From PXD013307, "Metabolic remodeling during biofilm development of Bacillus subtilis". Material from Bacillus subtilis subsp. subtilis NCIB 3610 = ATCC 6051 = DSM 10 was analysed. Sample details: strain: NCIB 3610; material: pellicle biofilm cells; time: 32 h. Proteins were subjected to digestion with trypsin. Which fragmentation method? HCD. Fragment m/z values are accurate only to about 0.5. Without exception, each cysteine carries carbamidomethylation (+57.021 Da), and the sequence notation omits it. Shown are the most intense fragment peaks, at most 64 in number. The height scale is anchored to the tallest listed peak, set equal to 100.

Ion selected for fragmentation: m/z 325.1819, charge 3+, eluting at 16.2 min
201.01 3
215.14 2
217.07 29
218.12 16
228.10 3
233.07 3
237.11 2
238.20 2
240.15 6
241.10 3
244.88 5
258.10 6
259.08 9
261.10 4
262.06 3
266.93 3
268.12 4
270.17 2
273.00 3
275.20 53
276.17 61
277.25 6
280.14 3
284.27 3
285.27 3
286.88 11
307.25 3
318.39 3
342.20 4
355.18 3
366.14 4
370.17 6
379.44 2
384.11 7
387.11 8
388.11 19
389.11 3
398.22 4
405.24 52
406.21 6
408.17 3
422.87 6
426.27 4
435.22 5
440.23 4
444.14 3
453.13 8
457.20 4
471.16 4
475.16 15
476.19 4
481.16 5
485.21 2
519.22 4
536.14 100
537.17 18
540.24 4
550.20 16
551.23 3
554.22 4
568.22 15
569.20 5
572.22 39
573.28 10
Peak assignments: y3 = 275.20; b9-H2O²⁺ = 405.24; y6 = 572.22; b2 = 217.07; y4 = 388.11; b6-H2O = 568.22; y5 = 475.16; y6²⁺ = 286.88; y6 isotope = 573.28; b6-H2O isotope = 569.20; y5 isotope = 476.19; y4 isotope = 389.11
First choice: ESGKPSLGAK [near certain]
Calculated monoisotopic mass: 972.5240 Da; Explained intensity: 39%; Protein: Uncharacterized protein YvlB (yvlB, O34628); Position in protein: 60-69